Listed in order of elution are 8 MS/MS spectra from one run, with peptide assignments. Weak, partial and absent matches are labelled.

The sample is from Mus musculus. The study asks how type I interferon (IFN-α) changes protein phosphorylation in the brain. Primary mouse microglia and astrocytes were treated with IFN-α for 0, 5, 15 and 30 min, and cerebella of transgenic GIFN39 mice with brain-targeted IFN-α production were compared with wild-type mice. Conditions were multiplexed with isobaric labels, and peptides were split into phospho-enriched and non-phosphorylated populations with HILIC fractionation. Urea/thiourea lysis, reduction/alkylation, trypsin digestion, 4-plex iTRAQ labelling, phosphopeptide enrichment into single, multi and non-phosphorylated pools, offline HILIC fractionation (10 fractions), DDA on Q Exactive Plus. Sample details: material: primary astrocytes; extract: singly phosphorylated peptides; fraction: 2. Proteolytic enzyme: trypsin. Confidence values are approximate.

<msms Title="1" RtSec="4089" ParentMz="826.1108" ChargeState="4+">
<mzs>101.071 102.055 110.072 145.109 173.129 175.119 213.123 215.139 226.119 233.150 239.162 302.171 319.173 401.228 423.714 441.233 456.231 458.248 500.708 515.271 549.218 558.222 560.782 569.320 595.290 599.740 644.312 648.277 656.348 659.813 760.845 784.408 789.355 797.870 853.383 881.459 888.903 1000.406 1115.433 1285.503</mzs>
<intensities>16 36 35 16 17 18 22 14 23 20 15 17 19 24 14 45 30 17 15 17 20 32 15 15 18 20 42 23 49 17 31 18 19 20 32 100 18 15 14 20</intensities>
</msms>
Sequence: (+144.10)-EMQDK(+144.10)AES(+79.97)ESDGQAEETADPQSLHSGR via the M+1 peak
ID confidence: 85%
Runners-up: (+144.10)-EMQDK(+144.10)AESES(+79.97)DGQAEETADPQSLHSGR via the M+1 peak (confidence 10%)
Formula: C123[13C]6H207N38[15N]2O57PS; Share of listed intensity explained: 61%; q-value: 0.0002; Organism: Mus musculus; Measured neutral mass: 3300.414 Da (M+1 peak); Residues the ladder does not order: E1-D4, K5-E7, S8-D19, S25-G26
What each peak is under the best match: 175.119: y1, 319.173: y3, 456.231: y4, 569.320: y5, 656.348: y6, 784.408: y7, 881.459: y8, 441.233: y8²⁺, 648.277: b4, 560.782: b7²⁺, 595.290: b8-H3PO4²⁺, 659.813: b9-H3PO4²⁺, 760.845: b11-H3PO4²⁺, 789.355: b12-H3PO4²⁺, 853.383: b13-H3PO4²⁺, 888.903: b14-H3PO4²⁺, 226.119: internal PQ, 101.071: Imm-Q, 102.055: Imm-E, 110.072: Imm-H, 145.109: intact tag

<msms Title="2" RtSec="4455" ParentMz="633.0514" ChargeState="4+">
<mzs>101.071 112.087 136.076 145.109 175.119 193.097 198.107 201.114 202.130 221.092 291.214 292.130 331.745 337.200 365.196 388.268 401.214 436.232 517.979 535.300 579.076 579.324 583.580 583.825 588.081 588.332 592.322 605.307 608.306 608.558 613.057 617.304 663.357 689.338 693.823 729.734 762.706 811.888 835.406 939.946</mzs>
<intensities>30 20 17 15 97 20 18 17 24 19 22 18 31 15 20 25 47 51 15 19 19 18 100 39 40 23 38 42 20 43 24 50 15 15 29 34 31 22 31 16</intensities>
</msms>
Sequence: (+144.10)-GYAVGAQPRPSANREDFS(+79.97)PER via the M+1 peak
ID confidence: 98%
Runners-up: none found
Formula: C102[13C]3H163N33[15N]O37P; Share of listed intensity explained: 50%; Organism: Mus musculus; Measured neutral mass: 2528.176 Da (M+1 peak); Residues the ladder does not order: Q7-D16, F17-S18, P19-E20
What each peak is: 175.119: y1, 401.214: y3, 202.130: b1, 365.196: b2, 436.232: b3, 535.300: b4, 592.322: b5, 663.357: b6, 605.307: b16³⁺, 617.304: y5-H3PO4, 693.823: y12-H3PO4²⁺, 337.200: a2, 608.306: p-H3PO4⁴⁺, 101.071: Imm-Q, 112.087: Imm-R-NH3, 136.076: Imm-Y, 145.109: intact tag, 608.558: p-H3PO4⁴⁺ iso1

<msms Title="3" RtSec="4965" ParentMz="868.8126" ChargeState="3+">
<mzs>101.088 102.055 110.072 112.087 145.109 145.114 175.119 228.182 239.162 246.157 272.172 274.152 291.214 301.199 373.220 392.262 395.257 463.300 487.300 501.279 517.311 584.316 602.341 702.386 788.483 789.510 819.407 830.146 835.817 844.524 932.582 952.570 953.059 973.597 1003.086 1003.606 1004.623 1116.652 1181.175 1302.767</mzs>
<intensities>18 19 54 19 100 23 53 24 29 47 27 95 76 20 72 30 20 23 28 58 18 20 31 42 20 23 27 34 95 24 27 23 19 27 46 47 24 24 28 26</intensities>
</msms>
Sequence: (+144.10)-EVQTSELK(+144.10)AEVAS(+79.97)QK(+144.10)ATK(+144.10) via the M+1 peak
ID confidence: 99%
Runners-up: none found
Formula: C98[13C]12H192N27[15N]4O38P; Share of listed intensity explained: 63%; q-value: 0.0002; Organism: Mus musculus; Measured neutral mass: 2603.416 Da (M+1 peak); Residues the ladder does not order: T4-K8, A9-E10, V11-K15
What each peak is: 291.214: y1, 392.262: y2, 463.300: y3, 274.152: b1, 373.220: b2, 501.279: b3, 602.341: b8²⁺, 702.386: b10²⁺, 932.582: y6-H3PO4, 1003.606: y7-H3PO4, 1302.767: y10-H3PO4, 844.524: y12-H3PO4²⁺, 952.570: y14-H3PO4²⁺, 1003.086: y15-H3PO4²⁺, 1116.652: y17-H3PO4²⁺, 584.316: b4-H2O, 246.157: a1, 835.817: p-H3PO4³⁺, 102.055: Imm-E, 145.109: intact tag

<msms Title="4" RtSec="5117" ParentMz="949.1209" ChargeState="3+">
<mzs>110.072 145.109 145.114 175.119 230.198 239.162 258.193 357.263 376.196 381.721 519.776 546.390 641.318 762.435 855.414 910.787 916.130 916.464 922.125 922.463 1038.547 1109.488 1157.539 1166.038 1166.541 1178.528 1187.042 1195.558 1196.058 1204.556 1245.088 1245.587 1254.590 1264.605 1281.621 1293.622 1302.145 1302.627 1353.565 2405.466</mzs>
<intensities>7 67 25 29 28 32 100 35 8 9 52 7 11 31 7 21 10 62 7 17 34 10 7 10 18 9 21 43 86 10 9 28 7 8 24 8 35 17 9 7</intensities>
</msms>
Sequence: (+144.10)-LVPVERNS(+79.97)EAEDQDFEK(+144.10)NNSR via the M+1 peak
ID confidence: 75%
Runners-up: (+144.10)-LVPVERN(+0.98)S(+79.97)EAEDQDFEK(+144.10)NNSR (confidence 15%)
Organism: Mus musculus; Measured neutral mass: 2844.341 Da (M+1 peak)
What each peak is under the best match: 175.119: y1, 376.196: y3, 762.435: y5, 381.721: y5²⁺, 1038.547: y7, 519.776: y7²⁺, 1281.621: y9, 641.318: y9²⁺, 258.193: b1, 357.263: b2, 1264.605: y9-NH3, 1195.558: y19-H3PO4²⁺, 1245.088: y20-H3PO4²⁺, 1302.627: b10-NH3, 230.198: a1, 916.130: p-H3PO4³⁺, 145.109: intact tag, 916.464: p-H3PO4³⁺ iso1, 1196.058: y19-H3PO4²⁺ iso1, 1245.587: y20-H3PO4²⁺ iso1

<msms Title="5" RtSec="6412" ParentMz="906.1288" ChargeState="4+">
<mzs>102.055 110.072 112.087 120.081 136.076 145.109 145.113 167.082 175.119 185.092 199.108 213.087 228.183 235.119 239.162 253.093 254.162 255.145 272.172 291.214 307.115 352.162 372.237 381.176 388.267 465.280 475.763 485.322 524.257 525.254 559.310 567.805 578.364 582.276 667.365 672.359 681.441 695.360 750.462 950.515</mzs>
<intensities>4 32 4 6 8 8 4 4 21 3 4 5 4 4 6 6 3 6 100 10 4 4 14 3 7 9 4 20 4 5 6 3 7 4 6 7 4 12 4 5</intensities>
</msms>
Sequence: (+144.10)-VQIPVSHPDPEPVS(+79.97)DNEDDSY(+79.97)DEEVHDPR via the M+1 peak
ID confidence: 35%
Runners-up: (+144.10)-VQIPVSHPDPEPVSDNEDDS(+79.97)Y(+79.97)DEEVHDPR via the M+1 peak (confidence 30%); (+144.10)-VQIPVSHPDPEPVS(+79.97)DNEDDS(+79.97)YDEEVHDPR via the M+1 peak (confidence 20%)
Organism: Mus musculus; Measured neutral mass: 3620.486 Da (M+1 peak)
What each peak is under the best match: 175.119: y1, 272.172: y2, 524.257: y4, 372.237: b2, 485.322: b3, 681.441: b5, 559.310: b9²⁺, 672.359: b11²⁺, 254.162: y2-H2O, 255.145: y2-NH3, 750.462: b6-H2O, 185.092: internal PD-CO, 213.087: internal PD, 235.119: internal HP, 253.093: internal HD, 352.162: internal VHD, 102.055: Imm-E, 110.072: Imm-H, 112.087: Imm-R-NH3, 136.076: Imm-Y, 145.109: intact tag

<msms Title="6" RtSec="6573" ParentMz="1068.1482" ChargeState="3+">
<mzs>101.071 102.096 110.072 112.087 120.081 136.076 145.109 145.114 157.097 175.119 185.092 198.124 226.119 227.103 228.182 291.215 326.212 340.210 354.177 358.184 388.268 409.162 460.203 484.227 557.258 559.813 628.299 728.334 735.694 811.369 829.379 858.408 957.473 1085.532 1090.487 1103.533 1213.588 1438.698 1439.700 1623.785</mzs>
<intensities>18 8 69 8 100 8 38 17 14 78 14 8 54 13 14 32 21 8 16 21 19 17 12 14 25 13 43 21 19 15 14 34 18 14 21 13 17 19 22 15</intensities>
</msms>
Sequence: (+144.10)-SGS(+79.97)SGPETFNVGSM(+15.99)PSPQQQVMVGQMHR via the M+2 peak
ID confidence: 40%
Runners-up: (+144.10)-S(+79.97)GSSGPETFNVGSM(+15.99)PSPQQQVMVGQMHR via the M+2 peak (confidence 35%); (+144.10)-SGSS(+79.97)GPETFNVGSM(+15.99)PSPQQQVMVGQMHR via the M+2 peak (confidence 10%)
Organism: Mus musculus; Measured neutral mass: 3201.423 Da (M+2 peak)
What each peak is under the best match: 175.119: y1, 628.299: y5, 858.408: y7, 957.473: y8, 1085.532: y9, 1213.588: y10, 1438.698: y12, 358.184: b3-H3PO4, 728.334: b7-H3PO4, 829.379: b8-H3PO4, 1090.487: b10-H3PO4, 157.097: internal VG, 185.092: internal PS, 198.124: internal PQ-CO, 226.119: internal PQ, 227.103: internal PE, 354.177: internal PQQ, 101.071: Imm-Q, 110.072: Imm-H, 112.087: Imm-R-NH3, 120.081: Imm-F, 145.109: intact tag, 1439.700: y12 iso1

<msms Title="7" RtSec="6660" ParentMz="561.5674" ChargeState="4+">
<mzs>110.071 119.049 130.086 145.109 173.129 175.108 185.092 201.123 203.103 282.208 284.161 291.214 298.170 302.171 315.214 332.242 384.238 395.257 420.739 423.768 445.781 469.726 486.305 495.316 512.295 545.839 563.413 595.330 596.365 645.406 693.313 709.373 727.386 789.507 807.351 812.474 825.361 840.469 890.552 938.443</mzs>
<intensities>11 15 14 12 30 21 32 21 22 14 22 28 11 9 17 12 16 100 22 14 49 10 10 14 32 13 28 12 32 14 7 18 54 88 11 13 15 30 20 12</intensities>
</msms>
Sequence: (+144.10)-GIS(+79.97)QTNLITTVTPEK(+144.10)K(+144.10) via the M+1 peak
ID confidence: 99%
Runners-up: none found
Formula: C87[13C]9H169N23[15N]3O32P; Share of listed intensity explained: 82%; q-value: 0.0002; Measured neutral mass: 2242.240 Da (M+1 peak); Residues the ladder does not order: G1-I2, S3-N6, P13-E14
What each peak is: 291.214: y1, 563.413: y2, 282.208: y2²⁺, 789.507: y4, 395.257: y4²⁺, 890.552: y5, 445.781: y5²⁺, 495.316: y6²⁺, 545.839: y7²⁺, 596.365: y8²⁺, 315.214: b2, 825.361: b6, 938.443: b7, 486.305: y6-H2O²⁺, 384.238: b3-H3PO4, 512.295: b4-H3PO4, 693.313: b5-H2O, 727.386: b6-H3PO4, 807.351: b6-H2O, 840.469: b7-H3PO4, 173.129: internal TV-CO, 175.108: internal TT-CO, 185.092: internal TT-H2O, 201.123: internal TV, 203.103: internal TT, 284.161: internal TTV-H2O, 302.171: internal TTV, 145.109: intact tag

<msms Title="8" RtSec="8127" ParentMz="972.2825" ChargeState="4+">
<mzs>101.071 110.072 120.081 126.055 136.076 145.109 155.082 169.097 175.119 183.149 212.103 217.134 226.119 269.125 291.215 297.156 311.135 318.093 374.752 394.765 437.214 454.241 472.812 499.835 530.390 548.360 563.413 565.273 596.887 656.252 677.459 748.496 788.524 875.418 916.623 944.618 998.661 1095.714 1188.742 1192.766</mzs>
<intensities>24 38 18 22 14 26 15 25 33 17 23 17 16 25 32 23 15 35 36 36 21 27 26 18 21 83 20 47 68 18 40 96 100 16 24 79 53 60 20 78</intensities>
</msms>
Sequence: (+144.10)-K(+144.10)LFAPVPFPSGSTEDVS(+79.97)PGGGPAQPPPLPQK(+144.10)K(+144.10) via the M+2 peak
ID confidence: 45%
Runners-up: (+144.10)-K(+144.10)LFAPVPFPS(+79.97)GSTEDVSPGGGPAQPPPLPQK(+144.10)K(+144.10) via the M+2 peak (confidence 20%); (+144.10)-K(+144.10)LFAPVPFPSGS(+79.97)TEDVSPGGGPAQPPPLPQK(+144.10)K(+144.10) via the M+2 peak (confidence 15%); (+144.10)-K(+144.10)LFAPVPFPSGST(+79.97)EDVSPGGGPAQPPPLPQK(+144.10)K(+144.10) via the M+2 peak (confidence 10%)
Organism: Mus musculus; Measured neutral mass: 3885.101 Da (M+2 peak)
What each peak is under the best match: 291.215: y1, 563.413: y2, 788.524: y4, 394.765: y4²⁺, 998.661: y6, 499.835: y6²⁺, 1095.714: y7, 548.360: y7²⁺, 1192.766: y8, 596.887: y8²⁺, 530.390: b2, 677.459: b3, 748.496: b4, 374.752: b4²⁺, 944.618: b6, 472.812: b6²⁺, 1188.742: b8, 916.623: a6, 155.082: internal PG, 169.097: internal AP, 212.103: internal PGG, 226.119: internal QP, 269.125: internal PGGG, 297.156: internal PAQ, 437.214: internal PGGGPA, 101.071: Imm-Q, 120.081: Imm-F, 145.109: intact tag